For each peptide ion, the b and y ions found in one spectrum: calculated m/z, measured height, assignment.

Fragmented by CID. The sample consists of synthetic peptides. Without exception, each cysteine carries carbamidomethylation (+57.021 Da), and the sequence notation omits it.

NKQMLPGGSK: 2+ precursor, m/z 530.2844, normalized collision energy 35
223.124 (1) [y5++]
234.145 (2) [y2+]
243.145 (26) [b2+]
291.166 (1) [y3+]
308.168 (1) [b5++]
345.186 (1) [y7++]
348.188 (5) [y4+]
371.204 (22) [b3+]
385.205 (2) [b7++]
409.215 (4) [y8++]
445.241 (65) [y5+]
457.232 (2) [b9++]
473.263 (29) [y9++]
502.244 (77) [b4+]
558.325 (24) [y6+]
615.328 (30) [b5+]
689.365 (73) [y7+]
712.381 (2) [b6+]
769.403 (1) [b7+]
817.424 (100) [y8+]
826.424 (2) [b8+]
913.456 (4) [b9+]
945.519 (2) [y9+]

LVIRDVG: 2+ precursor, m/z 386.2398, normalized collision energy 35
175.108 (1) [y2+]
213.160 (32) [b2+]
223.622 (1) [y4++]
241.676 (1) [b4++]
280.164 (1) [y5++]
290.135 (1) [y3+]
299.190 (2) [b5++]
326.244 (3) [b3+]
329.698 (1) [y6++]
348.724 (28) [b6++]
446.236 (5) [y4+]
482.345 (1) [b4+]
559.320 (100) [y5+]
597.372 (4) [b5+]
658.388 (3) [y6+]
696.440 (2) [b6+]

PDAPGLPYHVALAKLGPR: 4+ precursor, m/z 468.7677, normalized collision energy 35
175.119 (1) [y1+]
213.087 (13) [b2+]
214.475 (2) [y6+++]
221.642 (3) [y4++]
252.169 (1) [y7+++]
272.172 (2) [y2+]
284.124 (11) [b3+]
285.690 (3) [y5++]
321.208 (3) [y6++]
329.193 (13) [y3+]
354.557 (8) [y10+++]
377.750 (2) [y7++]
381.177 (1) [b4+]
408.912 (1) [y11+++]
413.269 (6) [y8++]
438.198 (11) [b5+]
462.803 (4) [y9++]
478.958 (3) [y13+++]
497.965 (4) [y14+++]
524.267 (4) [b10++]
530.316 (100) [y15+++]
531.333 (36) [y10++]
534.300 (2) [b16+++]
551.282 (14) [b6+]
553.995 (68) [y16+++]
559.785 (3) [b11++]
566.651 (1) [b17+++]
570.372 (3) [y5+]
592.337 (7) [y17+++]
612.864 (17) [y11++]
616.327 (5) [b12++]
641.409 (2) [y6+]
648.335 (1) [b7+]
651.846 (5) [b13++]
661.391 (79) [y12++]
715.893 (2) [b14++]
717.933 (3) [y13++]
746.443 (11) [y14++]
754.493 (2) [y7+]
772.435 (1) [b15++]
794.970 (8) [y15++]
800.946 (1) [b16++]
811.398 (2) [b8+]
825.531 (4) [y8+]
830.488 (1) [y16++]
849.472 (1) [b17++]
888.002 (1) [y17++]
924.599 (1) [y9+]
948.457 (1) [b9+]
1047.526 (1) [b10+]
1061.658 (1) [y10+]
1118.563 (1) [b11+]
1224.721 (1) [y11+]
1231.647 (1) [b12+]
1302.684 (1) [b13+]

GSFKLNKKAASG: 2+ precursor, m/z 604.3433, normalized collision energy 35
234.108 (2) [y3+]
281.171 (1) [y6++]
292.129 (1) [b3+]
305.146 (2) [y4+]
324.179 (1) [b6++]
338.193 (1) [y7++]
388.227 (1) [b7++]
394.735 (1) [y8++]
420.224 (5) [b4+]
433.241 (18) [y5+]
452.274 (10) [b8++]
458.782 (20) [y9++]
487.793 (42) [b9++]
523.311 (100) [b10++]
532.317 (31) [y10++]
533.308 (23) [b5+]
561.336 (13) [y6+]
566.827 (95) [b11++]
575.833 (8) [y11++]
647.351 (10) [b6+]
675.378 (38) [y7+]
775.446 (17) [b7+]
788.462 (52) [y8+]
903.541 (17) [b8+]
916.557 (7) [y9+]
974.578 (9) [b9+]
1045.615 (2) [b10+]
1063.626 (1) [y10+]

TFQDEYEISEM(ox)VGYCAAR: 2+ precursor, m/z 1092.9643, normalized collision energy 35
317.193 (2) [y3+]
377.182 (1) [b3+]
477.224 (25) [y4+]
492.209 (3) [b4+]
621.251 (4) [b5+]
640.287 (22) [y5+]
697.309 (79) [y6+]
701.310 (1) [y12++]
784.315 (7) [b6+]
796.377 (23) [y7+]
847.363 (1) [y14++]
904.877 (1) [y15++]
913.357 (15) [b7+]
943.412 (22) [y8+]
968.906 (13) [y16++]
1026.442 (37) [b8+]
1042.440 (2) [y17++]
1072.455 (22) [y9+]
1113.474 (3) [b9+]
1159.487 (100) [y10+]
1242.516 (5) [b10+]
1272.571 (32) [y11+]
1389.552 (11) [b11+]
1401.614 (26) [y12+]
1488.620 (35) [b12+]
1545.641 (12) [b13+]
1564.677 (15) [y13+]
1693.720 (2) [y14+]
1708.705 (21) [b14+]
1808.747 (4) [y15+]
1868.735 (4) [b15+]
1939.772 (2) [b16+]

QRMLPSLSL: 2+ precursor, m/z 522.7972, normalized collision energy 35
219.134 (27) [y2+]
265.149 (1) [b4++]
285.167 (3) [b2+]
332.218 (3) [y3+]
357.192 (1) [b6++]
413.734 (19) [b7++]
416.207 (5) [b3+]
419.250 (2) [y4+]
457.250 (100) [b8++]
458.768 (2) [y8++]
516.303 (46) [y5+]
529.292 (35) [b4+]
626.344 (2) [b5+]
629.387 (3) [y6+]
713.376 (5) [b6+]
760.427 (2) [y7+]
826.460 (54) [b7+]
913.492 (9) [b8+]
916.528 (1) [y8+]

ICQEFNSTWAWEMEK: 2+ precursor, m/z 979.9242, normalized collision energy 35
274.122 (1) [b2+]
276.155 (1) [y2+]
402.181 (9) [b3+]
407.196 (24) [y3+]
531.223 (16) [b4+]
536.238 (54) [y4+]
584.261 (2) [y9++]
641.282 (1) [y10++]
678.292 (27) [b5+]
714.816 (5) [y11++]
722.318 (81) [y5+]
779.338 (8) [y12++]
792.334 (29) [b6+]
793.355 (100) [y6+]
843.367 (25) [y13++]
879.367 (14) [b7+]
923.382 (57) [y14++]
1080.482 (33) [y8+]
1166.494 (25) [b9+]
1167.514 (69) [y9+]
1237.531 (22) [b10+]
1281.557 (70) [y10+]
1423.610 (31) [b11+]
1428.625 (41) [y11+]
1552.653 (16) [b12+]
1557.668 (22) [y12+]
1683.693 (6) [b13+]
1685.726 (31) [y13+]
1812.736 (5) [b14+]

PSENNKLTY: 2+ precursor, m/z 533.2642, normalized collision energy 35
182.081 (36) [y1+]
185.092 (16) [b2+]
283.129 (89) [y2+]
314.135 (10) [b3+]
319.679 (1) [y5++]
335.661 (2) [b6++]
376.701 (1) [y6++]
392.203 (12) [b7++]
396.213 (7) [y3+]
441.222 (2) [y7++]
442.727 (100) [b8++]
484.738 (3) [y8++]
524.308 (87) [y4+]
542.221 (22) [b5+]
638.351 (11) [y5+]
670.315 (45) [b6+]
752.394 (26) [y6+]
783.400 (92) [b7+]
881.436 (42) [y7+]
884.447 (44) [b8+]
968.468 (45) [y8+]

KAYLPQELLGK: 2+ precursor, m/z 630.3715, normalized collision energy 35
200.139 (2) [b2+]
204.134 (5) [y2+]
280.176 (1) [y5++]
287.173 (1) [b5++]
317.218 (5) [y3+]
344.205 (1) [y6++]
351.203 (1) [b6++]
363.203 (3) [b3+]
392.732 (2) [y7++]
415.724 (1) [b7++]
430.302 (7) [y4+]
449.274 (2) [y8++]
472.266 (1) [b8++]
476.287 (34) [b4+]
530.805 (2) [y9++]
557.319 (1) [b10++]
559.345 (3) [y5+]
566.324 (1) [y10++]
573.340 (1) [b5+]
687.404 (2) [y6+]
701.398 (2) [b6+]
784.456 (100) [y7+]
830.441 (8) [b7+]
897.540 (19) [y8+]
943.525 (7) [b8+]
1056.609 (14) [b9+]
1060.604 (29) [y9+]
1113.630 (5) [b10+]
1131.641 (33) [y10+]

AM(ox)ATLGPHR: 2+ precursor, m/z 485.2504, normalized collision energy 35
175.119 (11) [y1+]
219.080 (21) [b2+]
290.117 (14) [b3+]
290.172 (14) [y5++]
312.178 (5) [y2+]
376.214 (11) [y7++]
391.165 (21) [b4+]
398.195 (3) [b8++]
409.231 (26) [y3+]
449.732 (15) [y8++]
466.252 (100) [y4+]
504.249 (11) [b5+]
561.270 (6) [b6+]
579.336 (66) [y5+]
658.323 (2) [b7+]
680.384 (38) [y6+]
751.421 (80) [y7+]
795.382 (17) [b8+]
898.456 (1) [y8+]

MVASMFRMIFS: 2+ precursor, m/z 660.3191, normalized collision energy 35
231.116 (4) [b2+]
253.118 (30) [y2+]
302.153 (3) [b3+]
327.176 (1) [y5++]
366.202 (2) [y3+]
389.185 (1) [b4+]
412.201 (1) [b7++]
466.230 (1) [y7++]
477.722 (3) [b8++]
497.243 (3) [y4+]
509.746 (2) [y8++]
520.226 (29) [b5+]
534.264 (32) [b9++]
545.265 (5) [y9++]
607.798 (80) [b10++]
653.344 (3) [y5+]
667.294 (1) [b6+]
800.412 (16) [y6+]
823.395 (6) [b7+]
931.453 (4) [y7+]
954.436 (13) [b8+]
1018.485 (9) [y8+]
1067.520 (100) [b9+]
1089.522 (15) [y9+]
1188.590 (1) [y10+]
1214.588 (1) [b10+]

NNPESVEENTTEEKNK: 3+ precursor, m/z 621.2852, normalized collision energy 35
195.129 (14) [y3++]
229.093 (73) [b2+]
261.156 (2) [y2+]
326.146 (3) [b3+]
374.695 (3) [y6++]
389.251 (3) [y3+]
425.219 (3) [y7++]
455.188 (3) [b4+]
482.241 (9) [y8++]
518.293 (6) [y4+]
542.221 (2) [b5+]
546.762 (30) [y9++]
611.283 (100) [y10++]
641.289 (1) [b6+]
647.336 (2) [y5+]
660.818 (38) [y11++]
704.334 (56) [y12++]
748.384 (4) [y6+]
768.855 (59) [y13++]
770.332 (11) [b7+]
801.350 (2) [b14++]
849.431 (3) [y7+]
858.371 (1) [b15++]
874.403 (14) [y15++]
963.474 (1) [y8+]
1013.417 (1) [b9+]
1092.517 (1) [y9+]
1114.465 (1) [b10+]
1221.559 (1) [y10+]
1320.628 (1) [y11+]
1473.598 (1) [b13+]